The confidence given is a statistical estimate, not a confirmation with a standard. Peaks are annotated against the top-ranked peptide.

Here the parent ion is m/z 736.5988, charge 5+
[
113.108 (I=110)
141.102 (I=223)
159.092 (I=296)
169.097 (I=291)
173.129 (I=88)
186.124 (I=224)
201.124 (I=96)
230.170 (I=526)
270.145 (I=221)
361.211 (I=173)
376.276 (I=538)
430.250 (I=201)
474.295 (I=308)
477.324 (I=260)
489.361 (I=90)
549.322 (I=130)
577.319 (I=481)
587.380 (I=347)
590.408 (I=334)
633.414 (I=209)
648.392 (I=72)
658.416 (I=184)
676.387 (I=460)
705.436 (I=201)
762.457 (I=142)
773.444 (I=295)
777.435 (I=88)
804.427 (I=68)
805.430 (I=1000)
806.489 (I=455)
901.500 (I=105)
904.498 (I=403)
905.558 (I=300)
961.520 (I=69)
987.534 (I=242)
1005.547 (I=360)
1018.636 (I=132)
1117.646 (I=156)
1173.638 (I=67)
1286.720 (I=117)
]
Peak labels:
ion	m/z
y1 +K[+229.1629]	376.276
y2 +L	489.361
y4 +GS	633.414
y5 +E	762.457
b1 +[+229.1629]-M	361.211
b2 +L	474.295
b3 +L	587.380
b4 +A	658.416
b5 +D	773.444
b6 +Q	901.500
imm W	159.092
whole tag	230.170
Candidate: [+229.1629]-MLLADQGQSWK[+229.1629]EEVVTVETWQEGSLK[+229.1629]
Conf.: 0.90
Calculated monoisotopic mass: 3677.9583 Da | Mass error: -0.2 ppm | Share of listed intensity explained: 32% | Taxon: Homo sapiens | Order not fixed by the main ion series: G7-Q21, G23-S24

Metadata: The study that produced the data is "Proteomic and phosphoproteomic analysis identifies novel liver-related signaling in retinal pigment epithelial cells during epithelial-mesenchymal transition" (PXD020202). Species of origin: Homo sapiens. Recorded for this sample: strain: hiPSC-derived retinal pigment epithelium (from IMR-90 fibroblast iPSCs); material: cells. enzyme=trypsin. Instrument = Q Exactive. Fragment peaks have been charge-reduced to 1+ wherever their charge could be determined.